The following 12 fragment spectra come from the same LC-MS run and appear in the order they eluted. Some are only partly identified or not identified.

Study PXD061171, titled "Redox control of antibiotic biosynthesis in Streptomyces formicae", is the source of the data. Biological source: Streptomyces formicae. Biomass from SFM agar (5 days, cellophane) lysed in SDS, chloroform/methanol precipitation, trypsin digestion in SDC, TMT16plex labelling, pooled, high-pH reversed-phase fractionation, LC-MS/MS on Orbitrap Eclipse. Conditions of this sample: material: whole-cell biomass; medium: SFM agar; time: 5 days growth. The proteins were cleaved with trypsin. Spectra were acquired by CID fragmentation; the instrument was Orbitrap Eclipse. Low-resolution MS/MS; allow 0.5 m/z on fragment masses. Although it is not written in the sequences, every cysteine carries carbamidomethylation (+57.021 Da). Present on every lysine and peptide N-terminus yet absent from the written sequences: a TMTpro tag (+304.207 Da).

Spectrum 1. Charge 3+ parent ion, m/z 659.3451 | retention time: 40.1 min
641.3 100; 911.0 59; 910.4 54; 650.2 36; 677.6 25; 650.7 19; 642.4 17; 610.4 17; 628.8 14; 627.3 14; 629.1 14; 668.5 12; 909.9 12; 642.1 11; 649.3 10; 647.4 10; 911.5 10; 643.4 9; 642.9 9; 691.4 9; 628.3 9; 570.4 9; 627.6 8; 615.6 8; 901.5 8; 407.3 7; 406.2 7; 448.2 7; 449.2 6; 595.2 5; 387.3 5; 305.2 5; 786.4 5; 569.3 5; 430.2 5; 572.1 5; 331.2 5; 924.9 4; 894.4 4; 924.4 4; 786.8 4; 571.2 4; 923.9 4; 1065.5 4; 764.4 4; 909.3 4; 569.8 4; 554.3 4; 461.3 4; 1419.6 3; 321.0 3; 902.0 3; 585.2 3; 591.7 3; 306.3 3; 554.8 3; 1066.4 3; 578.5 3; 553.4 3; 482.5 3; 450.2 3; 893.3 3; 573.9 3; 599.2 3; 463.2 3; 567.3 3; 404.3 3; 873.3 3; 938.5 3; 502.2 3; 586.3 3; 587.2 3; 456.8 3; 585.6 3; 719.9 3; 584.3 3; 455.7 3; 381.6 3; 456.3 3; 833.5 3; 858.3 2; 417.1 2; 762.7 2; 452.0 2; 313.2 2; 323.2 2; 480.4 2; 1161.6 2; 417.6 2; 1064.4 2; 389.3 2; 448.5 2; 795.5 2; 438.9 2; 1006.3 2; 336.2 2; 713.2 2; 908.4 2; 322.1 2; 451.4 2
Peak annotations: none made
Potential peptides: no peptide assigned

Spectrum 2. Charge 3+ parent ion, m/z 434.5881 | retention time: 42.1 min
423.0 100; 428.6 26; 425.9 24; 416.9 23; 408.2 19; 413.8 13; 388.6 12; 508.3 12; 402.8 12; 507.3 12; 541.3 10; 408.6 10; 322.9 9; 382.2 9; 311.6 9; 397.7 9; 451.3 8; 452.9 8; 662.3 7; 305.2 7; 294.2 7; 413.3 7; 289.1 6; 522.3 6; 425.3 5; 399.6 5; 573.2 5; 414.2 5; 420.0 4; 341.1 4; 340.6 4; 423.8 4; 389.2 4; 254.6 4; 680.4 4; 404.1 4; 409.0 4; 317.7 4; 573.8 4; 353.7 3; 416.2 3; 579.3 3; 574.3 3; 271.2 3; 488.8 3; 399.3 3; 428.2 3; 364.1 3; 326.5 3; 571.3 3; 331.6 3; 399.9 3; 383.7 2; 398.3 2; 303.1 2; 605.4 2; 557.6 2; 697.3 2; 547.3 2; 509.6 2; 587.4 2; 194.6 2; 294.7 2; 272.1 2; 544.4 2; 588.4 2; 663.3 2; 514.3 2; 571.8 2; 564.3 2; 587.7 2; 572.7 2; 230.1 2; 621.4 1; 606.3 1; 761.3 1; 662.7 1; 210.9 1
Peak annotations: {"y7^2+": 398.3, "b2 +SD": 507.3, "b3^2+ +H": 322.9, "b5^2+ +TA": 408.6, "precursor-H2O^3+": 428.6}
Potential peptides:
#1 SDHTAVLVR	40%
#2 none of these	60%

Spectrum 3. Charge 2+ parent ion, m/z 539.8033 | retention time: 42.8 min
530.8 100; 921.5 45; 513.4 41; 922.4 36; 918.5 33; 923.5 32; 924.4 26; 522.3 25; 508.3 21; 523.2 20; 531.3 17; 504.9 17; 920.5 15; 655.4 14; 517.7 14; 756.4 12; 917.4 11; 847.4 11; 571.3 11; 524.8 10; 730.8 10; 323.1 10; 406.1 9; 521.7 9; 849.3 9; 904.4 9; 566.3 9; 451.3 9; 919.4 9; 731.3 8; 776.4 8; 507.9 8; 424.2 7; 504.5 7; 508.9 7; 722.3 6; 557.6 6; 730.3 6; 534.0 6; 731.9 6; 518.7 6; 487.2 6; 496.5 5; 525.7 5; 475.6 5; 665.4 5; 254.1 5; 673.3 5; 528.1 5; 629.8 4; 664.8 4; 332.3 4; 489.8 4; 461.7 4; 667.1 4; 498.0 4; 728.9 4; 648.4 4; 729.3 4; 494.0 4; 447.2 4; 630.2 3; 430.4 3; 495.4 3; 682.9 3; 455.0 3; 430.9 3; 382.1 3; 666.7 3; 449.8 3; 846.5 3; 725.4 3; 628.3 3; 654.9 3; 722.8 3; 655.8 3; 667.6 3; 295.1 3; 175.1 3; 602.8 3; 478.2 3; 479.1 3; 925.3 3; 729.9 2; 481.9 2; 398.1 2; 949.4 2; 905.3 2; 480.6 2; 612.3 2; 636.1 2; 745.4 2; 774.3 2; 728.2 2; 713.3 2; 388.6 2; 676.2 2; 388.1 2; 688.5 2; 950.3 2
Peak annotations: {"y1 +R": 175.1, "y5": 513.4, "y6 +C": 673.3, "b1 +T": 406.1, "b2 +C": 566.3, "b4 +PL": 776.4, "b5 +A": 847.4, "b6 +G": 904.4, "precursor-H2O^2+": 530.8, "b6 M+1": 905.3}
Potential peptides:
#1 TCPLAGR	55%
#2 none of these	45%

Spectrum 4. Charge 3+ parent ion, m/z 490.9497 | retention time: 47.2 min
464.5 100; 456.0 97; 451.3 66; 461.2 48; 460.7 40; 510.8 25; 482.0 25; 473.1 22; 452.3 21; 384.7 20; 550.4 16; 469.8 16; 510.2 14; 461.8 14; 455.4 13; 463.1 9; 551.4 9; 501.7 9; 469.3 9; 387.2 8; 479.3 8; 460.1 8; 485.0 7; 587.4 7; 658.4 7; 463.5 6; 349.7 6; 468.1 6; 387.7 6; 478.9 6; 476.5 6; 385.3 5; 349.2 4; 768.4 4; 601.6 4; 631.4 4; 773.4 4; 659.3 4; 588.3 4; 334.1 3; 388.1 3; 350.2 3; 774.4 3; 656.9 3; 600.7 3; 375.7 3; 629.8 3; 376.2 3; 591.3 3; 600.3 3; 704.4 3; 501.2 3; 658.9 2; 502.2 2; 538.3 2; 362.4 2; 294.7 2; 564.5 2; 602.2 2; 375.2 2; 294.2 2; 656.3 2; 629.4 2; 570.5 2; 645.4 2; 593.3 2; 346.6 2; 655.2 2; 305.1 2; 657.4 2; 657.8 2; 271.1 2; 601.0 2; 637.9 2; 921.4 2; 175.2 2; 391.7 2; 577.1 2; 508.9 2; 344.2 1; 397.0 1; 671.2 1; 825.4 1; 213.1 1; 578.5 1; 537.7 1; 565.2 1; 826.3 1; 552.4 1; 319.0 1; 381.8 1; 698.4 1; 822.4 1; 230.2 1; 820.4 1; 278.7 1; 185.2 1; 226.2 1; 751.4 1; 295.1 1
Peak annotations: none made
Potential peptides: not identified

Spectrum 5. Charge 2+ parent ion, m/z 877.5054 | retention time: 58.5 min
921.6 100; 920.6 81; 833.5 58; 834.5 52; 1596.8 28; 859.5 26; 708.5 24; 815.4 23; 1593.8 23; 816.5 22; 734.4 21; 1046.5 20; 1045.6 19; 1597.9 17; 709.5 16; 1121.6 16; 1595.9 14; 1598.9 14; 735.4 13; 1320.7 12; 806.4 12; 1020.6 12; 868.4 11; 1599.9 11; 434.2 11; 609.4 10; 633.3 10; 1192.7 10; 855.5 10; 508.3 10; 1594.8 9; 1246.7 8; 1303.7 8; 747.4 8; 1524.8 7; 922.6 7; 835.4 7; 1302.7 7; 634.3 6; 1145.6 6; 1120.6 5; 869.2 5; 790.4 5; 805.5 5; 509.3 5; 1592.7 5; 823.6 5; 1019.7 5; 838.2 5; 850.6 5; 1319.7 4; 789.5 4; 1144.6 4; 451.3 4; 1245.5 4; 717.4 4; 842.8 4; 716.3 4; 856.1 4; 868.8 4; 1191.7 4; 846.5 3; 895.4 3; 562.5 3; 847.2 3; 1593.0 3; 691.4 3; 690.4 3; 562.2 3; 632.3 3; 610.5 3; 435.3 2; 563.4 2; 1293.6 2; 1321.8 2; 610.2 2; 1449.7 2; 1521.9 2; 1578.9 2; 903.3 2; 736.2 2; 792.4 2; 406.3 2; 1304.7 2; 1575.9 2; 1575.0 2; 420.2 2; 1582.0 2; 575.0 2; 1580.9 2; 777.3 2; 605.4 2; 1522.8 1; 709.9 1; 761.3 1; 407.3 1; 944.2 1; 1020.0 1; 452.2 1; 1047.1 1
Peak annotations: none made
Potential peptides: unassigned

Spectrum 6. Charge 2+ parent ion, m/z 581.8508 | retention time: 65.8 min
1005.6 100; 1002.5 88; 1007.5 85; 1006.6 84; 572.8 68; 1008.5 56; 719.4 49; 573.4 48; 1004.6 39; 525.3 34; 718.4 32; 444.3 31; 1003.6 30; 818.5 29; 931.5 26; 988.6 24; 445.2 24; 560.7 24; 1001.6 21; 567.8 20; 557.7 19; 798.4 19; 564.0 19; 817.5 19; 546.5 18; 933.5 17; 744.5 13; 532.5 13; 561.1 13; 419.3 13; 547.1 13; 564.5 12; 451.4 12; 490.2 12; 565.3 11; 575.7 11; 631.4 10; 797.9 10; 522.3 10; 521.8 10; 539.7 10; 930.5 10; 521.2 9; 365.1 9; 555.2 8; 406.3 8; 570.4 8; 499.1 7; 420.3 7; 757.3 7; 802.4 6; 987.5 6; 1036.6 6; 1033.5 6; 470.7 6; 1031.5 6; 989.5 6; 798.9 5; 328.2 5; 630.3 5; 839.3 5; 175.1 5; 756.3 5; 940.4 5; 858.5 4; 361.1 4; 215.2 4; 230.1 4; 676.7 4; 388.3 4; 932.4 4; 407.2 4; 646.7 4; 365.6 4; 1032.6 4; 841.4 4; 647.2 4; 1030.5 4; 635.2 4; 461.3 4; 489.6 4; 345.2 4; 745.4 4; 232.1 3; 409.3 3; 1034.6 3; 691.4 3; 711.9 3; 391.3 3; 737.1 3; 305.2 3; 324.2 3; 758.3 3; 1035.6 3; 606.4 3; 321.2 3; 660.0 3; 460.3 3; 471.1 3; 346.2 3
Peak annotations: {"y1 +R": 175.1, "y2 +G": 232.1, "y3 +L": 345.2, "y4 +V": 444.3, "y5 +E": 573.4, "y6 +G": 630.3, "b1 +N": 419.3, "b2 +L": 532.5, "b4 +GE": 718.4, "b5 +V": 817.5, "b6 +L": 930.5, "b7 +G": 987.5, "y2-NH3": 215.2, "y3-NH3": 328.2, "a1": 391.3}
Potential peptides:
#1 NLGEVLGR picked at isotope +1	90%

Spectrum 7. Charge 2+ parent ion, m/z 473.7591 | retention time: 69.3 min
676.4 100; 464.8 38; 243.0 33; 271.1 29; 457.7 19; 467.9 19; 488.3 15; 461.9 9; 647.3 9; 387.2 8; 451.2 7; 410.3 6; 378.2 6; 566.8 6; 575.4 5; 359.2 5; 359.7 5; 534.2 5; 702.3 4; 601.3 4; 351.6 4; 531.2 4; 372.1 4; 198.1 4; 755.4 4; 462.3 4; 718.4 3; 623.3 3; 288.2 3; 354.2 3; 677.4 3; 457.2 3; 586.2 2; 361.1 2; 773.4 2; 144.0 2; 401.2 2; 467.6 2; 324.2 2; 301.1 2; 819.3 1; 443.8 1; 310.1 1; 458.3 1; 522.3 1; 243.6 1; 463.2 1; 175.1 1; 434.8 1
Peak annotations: none made
Potential peptides: unknown

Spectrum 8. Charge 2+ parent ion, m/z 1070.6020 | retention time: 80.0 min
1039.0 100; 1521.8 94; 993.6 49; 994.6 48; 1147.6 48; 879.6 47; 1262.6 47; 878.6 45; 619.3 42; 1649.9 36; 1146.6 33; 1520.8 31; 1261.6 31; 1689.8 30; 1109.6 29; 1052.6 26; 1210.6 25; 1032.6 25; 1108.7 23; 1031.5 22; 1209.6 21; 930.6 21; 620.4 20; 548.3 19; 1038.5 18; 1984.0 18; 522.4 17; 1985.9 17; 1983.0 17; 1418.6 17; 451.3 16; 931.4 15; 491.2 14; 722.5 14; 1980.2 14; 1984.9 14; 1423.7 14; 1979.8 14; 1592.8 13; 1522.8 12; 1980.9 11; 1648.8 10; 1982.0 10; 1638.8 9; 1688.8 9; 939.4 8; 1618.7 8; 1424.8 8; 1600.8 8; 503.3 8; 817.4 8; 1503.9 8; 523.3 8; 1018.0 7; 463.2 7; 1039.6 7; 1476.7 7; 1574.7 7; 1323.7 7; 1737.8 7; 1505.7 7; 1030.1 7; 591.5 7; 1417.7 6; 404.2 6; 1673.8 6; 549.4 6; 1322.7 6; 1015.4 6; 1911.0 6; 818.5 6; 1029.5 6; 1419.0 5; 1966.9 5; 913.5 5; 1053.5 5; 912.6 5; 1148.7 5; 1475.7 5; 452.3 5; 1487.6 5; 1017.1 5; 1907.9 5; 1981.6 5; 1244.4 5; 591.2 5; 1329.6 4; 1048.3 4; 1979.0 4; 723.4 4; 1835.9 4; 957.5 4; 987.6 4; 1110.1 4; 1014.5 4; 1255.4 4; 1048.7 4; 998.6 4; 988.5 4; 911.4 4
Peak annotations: none made
Potential peptides: no reliable match

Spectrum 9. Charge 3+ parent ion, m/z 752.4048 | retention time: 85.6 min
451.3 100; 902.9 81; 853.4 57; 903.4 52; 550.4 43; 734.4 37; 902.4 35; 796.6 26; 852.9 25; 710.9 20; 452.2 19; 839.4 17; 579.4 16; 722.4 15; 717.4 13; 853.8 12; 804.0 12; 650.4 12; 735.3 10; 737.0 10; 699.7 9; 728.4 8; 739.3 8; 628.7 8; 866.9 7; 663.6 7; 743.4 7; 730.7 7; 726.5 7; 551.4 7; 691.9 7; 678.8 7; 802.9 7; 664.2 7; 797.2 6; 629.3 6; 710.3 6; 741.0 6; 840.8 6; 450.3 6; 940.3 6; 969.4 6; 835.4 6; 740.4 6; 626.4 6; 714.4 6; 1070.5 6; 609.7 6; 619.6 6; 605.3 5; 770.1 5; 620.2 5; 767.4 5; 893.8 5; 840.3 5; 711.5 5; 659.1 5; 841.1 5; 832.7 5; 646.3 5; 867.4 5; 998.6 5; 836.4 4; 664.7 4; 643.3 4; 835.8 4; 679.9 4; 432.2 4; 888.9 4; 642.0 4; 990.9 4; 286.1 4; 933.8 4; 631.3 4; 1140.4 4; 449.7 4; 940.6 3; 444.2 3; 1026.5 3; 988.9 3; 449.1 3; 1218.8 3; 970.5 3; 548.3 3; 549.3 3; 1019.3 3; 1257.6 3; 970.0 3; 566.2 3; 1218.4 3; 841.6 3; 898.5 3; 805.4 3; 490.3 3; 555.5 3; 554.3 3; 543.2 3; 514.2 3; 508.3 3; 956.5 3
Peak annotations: none made
Potential peptides: no peptide assigned

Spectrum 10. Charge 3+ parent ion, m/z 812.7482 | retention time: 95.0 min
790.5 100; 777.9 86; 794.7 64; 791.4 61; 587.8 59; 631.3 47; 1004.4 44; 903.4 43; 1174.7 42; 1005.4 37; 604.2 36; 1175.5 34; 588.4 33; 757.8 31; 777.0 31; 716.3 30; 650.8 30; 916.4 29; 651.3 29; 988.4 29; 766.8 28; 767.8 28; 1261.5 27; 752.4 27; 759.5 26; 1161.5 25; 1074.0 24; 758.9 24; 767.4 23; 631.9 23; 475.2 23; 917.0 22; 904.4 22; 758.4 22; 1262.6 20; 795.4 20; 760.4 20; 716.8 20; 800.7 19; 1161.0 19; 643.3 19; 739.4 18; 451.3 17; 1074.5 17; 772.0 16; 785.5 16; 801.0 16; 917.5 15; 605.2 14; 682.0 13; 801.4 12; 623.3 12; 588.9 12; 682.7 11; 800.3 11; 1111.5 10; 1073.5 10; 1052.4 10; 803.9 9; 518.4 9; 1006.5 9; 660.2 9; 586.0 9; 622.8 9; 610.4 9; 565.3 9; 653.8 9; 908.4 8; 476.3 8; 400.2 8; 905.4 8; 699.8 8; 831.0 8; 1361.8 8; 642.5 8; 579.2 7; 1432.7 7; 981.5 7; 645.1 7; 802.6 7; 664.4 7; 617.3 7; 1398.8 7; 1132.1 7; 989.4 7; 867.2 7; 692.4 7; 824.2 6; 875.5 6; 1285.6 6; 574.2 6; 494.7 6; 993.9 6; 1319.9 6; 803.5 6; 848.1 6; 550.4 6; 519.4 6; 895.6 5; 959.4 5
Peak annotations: none made
Potential peptides: unassigned

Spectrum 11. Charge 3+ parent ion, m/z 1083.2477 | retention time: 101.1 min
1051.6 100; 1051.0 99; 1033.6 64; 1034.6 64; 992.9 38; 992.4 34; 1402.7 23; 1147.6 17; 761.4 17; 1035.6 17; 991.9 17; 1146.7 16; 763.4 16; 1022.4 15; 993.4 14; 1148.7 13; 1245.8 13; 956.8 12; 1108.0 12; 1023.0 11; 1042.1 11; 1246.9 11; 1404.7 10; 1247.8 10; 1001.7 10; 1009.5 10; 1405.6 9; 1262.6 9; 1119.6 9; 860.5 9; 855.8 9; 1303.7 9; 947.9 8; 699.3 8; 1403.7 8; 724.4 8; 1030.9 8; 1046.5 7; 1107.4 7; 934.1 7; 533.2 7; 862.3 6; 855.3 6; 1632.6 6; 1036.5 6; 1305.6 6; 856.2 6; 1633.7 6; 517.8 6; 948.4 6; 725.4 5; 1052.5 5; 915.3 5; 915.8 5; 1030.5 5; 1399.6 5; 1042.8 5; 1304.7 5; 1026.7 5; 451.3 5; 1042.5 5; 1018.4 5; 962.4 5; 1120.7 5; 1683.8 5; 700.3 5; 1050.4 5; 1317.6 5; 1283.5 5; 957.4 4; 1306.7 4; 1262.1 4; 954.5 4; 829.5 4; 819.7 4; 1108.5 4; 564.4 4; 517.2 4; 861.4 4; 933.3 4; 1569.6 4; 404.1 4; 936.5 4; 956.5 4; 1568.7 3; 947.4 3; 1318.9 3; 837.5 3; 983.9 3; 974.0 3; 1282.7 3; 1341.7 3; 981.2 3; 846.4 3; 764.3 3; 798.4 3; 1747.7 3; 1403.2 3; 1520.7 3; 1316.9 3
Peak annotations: none made
Potential peptides: no reliable match

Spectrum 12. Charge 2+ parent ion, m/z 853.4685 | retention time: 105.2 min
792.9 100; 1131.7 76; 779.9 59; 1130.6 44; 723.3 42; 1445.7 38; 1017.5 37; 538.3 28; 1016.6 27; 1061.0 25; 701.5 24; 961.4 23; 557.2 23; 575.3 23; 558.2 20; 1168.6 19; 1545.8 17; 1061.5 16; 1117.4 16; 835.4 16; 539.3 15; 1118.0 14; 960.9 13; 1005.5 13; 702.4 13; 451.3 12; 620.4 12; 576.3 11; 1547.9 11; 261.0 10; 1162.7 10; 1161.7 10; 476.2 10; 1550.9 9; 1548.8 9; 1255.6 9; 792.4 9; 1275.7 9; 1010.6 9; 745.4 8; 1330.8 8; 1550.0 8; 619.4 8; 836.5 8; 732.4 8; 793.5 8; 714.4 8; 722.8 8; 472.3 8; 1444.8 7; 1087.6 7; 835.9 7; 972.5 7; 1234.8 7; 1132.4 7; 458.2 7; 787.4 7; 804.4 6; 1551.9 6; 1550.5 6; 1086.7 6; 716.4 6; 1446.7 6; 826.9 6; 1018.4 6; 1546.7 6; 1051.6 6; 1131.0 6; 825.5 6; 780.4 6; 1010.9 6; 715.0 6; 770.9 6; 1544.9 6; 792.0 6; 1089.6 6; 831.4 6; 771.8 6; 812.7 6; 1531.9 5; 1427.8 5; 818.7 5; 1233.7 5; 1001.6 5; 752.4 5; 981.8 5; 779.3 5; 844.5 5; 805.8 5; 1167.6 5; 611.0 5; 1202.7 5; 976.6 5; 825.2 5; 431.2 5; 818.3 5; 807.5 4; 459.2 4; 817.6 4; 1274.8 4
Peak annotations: none made
Potential peptides: not identified